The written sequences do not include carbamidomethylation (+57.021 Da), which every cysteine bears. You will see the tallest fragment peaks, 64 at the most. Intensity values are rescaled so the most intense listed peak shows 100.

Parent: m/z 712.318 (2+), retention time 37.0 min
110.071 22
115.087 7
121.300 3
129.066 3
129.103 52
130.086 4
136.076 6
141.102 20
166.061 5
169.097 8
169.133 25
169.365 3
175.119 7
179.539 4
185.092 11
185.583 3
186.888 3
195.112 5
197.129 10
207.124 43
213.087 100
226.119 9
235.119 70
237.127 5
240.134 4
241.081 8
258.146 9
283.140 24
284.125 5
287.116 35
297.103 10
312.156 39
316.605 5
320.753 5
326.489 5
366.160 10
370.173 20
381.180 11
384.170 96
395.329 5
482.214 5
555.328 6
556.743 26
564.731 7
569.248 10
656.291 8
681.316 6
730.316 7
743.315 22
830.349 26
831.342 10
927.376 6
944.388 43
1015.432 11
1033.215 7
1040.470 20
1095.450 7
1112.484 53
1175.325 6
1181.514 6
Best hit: VPDPANSSSGQPHM - very strong
Modified residues: none; Elemental formula: C58H90N18O22S; Share of listed intensity explained: 79%; Protein: Interleukin-27 receptor subunit alpha (IL27RA, Q6UWB1); Position in protein: 558-571; Residues whose order the peaks leave open: V1-P2, G10-Q11, H13-M14
Peak assignments: 287.116 y2, 384.170 y3, 569.248 y5, 656.291 y6, 743.315 y7, 830.349 y8, 944.388 y9, 1015.432 y10, 1112.484 y11, 556.743 y11^2, 197.129 b2, 312.156 b3, 681.316 b7, 1040.470 b11, 366.160 y3-H2O, 927.376 y9-NH3, 1095.450 y11-NH3, 169.133 a2, 141.102 int(PA-CO), 169.097 int(PA), 185.092 int(PD-CO), 207.124 int(PH-CO), 213.087 int(PD), 226.119 int(QP), 235.119 int(PH), 283.140 int(PAN), 284.125 int(DPA), 370.173 int(PANS), 381.180 int(PDPA), 110.071 immonium H

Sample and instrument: Sampled organism(s): Homo sapiens. Peptides were fragmented with HCD.